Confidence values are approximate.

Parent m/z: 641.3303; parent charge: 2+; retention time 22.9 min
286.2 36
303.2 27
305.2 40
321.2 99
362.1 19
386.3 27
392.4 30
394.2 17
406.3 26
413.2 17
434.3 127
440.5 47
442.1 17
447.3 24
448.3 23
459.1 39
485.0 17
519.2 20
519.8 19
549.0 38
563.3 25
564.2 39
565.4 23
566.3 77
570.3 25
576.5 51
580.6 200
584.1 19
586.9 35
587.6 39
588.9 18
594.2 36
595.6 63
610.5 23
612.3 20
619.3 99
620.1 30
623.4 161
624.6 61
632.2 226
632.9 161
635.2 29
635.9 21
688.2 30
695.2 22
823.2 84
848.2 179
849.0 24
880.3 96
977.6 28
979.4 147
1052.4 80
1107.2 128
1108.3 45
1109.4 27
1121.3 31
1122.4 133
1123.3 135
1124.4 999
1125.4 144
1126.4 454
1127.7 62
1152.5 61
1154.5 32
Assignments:
y2 +QR 303.2
y4 +GV 459.1
y6 +TQ 688.2
y7 +C(cam) 848.2
b1 +(tmtpro)-E 434.3
b2 +C(cam) 594.2
b3 +T 695.2
b4 +Q 823.2
b5 +G 880.3
b6 +V 979.4
b7 +Q 1107.2
y5-NH3 570.3
parent-H2O++ 632.2
y7 iso1 849.0
b7 iso1 1108.3
Best hit: (tmtpro)-EC(cam)TQGVQR, secure, 99%
PTMs: a TMTpro tag on the N-terminus and carbamidomethylation on C2
Matched intensity: 24%
Cleavages seen: 7 of 7
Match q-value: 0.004
Species: Homo sapiens
Order not shown by the fragments: none

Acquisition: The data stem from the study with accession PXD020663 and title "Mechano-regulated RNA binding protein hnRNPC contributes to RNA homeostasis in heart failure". The sample originates from Homo sapiens. Enzymatic digestion was performed using trypsin. Fragmentation was carried out by CID, with Orbitrap Fusion Lumos as the instrument. Fragment m/z values are accurate only to about 0.5.